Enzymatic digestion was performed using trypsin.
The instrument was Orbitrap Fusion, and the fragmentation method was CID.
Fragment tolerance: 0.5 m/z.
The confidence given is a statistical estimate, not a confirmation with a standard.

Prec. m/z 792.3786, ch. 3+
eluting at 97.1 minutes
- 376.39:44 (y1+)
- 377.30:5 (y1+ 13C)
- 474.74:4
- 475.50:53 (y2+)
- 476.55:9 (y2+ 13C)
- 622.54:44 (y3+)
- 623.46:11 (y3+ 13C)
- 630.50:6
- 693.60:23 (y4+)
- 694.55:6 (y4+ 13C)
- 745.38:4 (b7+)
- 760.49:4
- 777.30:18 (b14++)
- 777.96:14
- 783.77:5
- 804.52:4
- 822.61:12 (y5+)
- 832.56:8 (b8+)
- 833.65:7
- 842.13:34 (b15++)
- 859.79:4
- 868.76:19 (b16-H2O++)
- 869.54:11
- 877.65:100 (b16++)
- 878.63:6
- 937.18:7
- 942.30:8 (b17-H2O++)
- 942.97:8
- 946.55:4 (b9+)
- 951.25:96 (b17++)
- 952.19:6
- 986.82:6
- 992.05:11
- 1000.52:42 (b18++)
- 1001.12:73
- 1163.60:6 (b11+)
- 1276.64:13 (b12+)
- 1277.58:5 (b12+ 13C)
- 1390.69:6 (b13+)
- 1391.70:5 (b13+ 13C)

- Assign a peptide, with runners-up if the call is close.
  LMAGQEDSNGC(+57.02)INYEAFVK(+229.16) (99%)

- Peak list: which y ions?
  y1, y2, y3, y4 and y5.

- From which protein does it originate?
  Myosin light chain 3 (Myl3, P09542), residues 181 to 199.